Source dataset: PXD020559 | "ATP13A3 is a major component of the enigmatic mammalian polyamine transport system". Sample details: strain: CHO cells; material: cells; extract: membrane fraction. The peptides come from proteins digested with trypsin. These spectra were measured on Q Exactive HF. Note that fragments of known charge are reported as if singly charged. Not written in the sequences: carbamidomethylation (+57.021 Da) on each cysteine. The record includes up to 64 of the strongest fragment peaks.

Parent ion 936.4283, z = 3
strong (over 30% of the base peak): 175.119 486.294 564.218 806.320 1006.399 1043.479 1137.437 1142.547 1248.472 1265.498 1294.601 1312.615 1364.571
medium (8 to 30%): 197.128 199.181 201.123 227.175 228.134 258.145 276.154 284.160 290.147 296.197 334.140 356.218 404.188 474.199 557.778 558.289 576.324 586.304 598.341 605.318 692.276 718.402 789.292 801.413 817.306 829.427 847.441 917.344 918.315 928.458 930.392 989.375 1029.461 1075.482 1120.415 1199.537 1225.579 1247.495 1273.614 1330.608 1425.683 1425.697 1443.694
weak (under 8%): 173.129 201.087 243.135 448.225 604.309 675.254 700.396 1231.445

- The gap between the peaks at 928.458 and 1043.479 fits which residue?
  Observed difference: 115.021. Matching residue: aspartate (D). Residue mass: 115.027.

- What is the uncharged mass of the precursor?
  2806.263 Da, where the mass equals 3 times (m/z − 1.00728).

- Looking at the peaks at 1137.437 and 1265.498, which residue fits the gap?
  They sit 128.061 apart, and that matches glutamine (Q) (residue mass 128.059).

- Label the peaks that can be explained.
  175.119 -> y1, 290.147 -> y2, 404.188 -> y3, 564.218 -> y4, 692.276 -> y5, 806.320 -> y6, 1006.399 -> y8, 1137.437 -> y9, 1265.498 -> y10, 1364.571 -> y11, 227.175 -> b2, 598.341 -> b5, 928.458 -> b8, 1043.479 -> b9, 1142.547 -> b10, 1443.694 -> b13, 675.254 -> y5-NH3, 789.292 -> y6-NH3, 917.344 -> y7-H2O, 989.375 -> y8-NH3, 1120.415 -> y9-NH3, 1247.495 -> y10-H2O, 1248.472 -> y10-NH3, 296.197 -> b3-H2O, 1225.579 -> b11-H2O, 1312.615 -> b12-H2O, 1425.697 -> b13-H2O, 199.181 -> a2, 173.129 -> internal IS-CO, 201.087 -> internal AE, 201.123 -> internal IS, 228.134 -> internal VQ

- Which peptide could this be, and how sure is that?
  IISHFSQDDVTSLVQMAENQCNDR
ID confidence: firm, 99%

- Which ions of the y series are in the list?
  y1, y2, y3, y4, y5, y6, y8, y9, y10 and y11.